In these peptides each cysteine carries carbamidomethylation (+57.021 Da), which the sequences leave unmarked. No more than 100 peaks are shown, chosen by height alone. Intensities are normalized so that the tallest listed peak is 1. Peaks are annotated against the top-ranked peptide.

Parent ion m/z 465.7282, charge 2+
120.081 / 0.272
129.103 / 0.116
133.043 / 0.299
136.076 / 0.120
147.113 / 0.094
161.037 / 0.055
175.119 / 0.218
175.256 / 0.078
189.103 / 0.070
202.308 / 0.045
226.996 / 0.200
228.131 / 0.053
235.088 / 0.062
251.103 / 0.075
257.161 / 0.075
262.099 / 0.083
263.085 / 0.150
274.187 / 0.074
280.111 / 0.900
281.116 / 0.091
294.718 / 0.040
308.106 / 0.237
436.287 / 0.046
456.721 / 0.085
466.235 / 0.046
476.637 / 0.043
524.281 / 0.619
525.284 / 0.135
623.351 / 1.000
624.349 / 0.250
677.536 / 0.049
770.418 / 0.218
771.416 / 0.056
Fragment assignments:
175.12  y1 +R
274.19  y2 +V
524.28  y4 +SY
623.35  y5 +V
770.42  y6 +F
308.11  b2 +CF
257.16  y2-NH3
133.04  a1
280.11  a2
456.72  precursor-H2O++
251.10  internal SY
120.08  imm F
136.08  imm Y
281.12  a2 M+1
525.28  y4 M+1
624.35  y5 M+1
771.42  y6 M+1
Proposed peptides: {"CFVSYVR": 0.99}
Molecular formula: C42H63N11O11S | Monoisotopic mass: 929.4429 Da | Share of listed intensity explained: 79% | Backbone bonds with an ion: 5 of 6 | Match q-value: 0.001 | Protein match: Probable ATP-dependent RNA helicase DDX10 (DDX10, Q13206) | Protein positions: 471-477 | Precursor neutral mass: 929.442 Da | Residues whose order the peaks leave open: S4-Y5

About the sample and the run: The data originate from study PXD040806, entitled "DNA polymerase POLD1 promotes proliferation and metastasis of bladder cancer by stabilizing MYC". The sample is from Homo sapiens. 293T cells transfected with Flag-Vector or Flag-POLD1 for 24 h, anti-Flag IP; on-bead SDC/TCEP/CAA reduction, alkylation and elution, trypsin digestion, desalting; Orbitrap Exploris 480 LC-MS, MaxQuant MaxLFQ label-free quantification. Cleaved with trypsin. Fragment spectra were generated by HCD and measured on Orbitrap Exploris 480.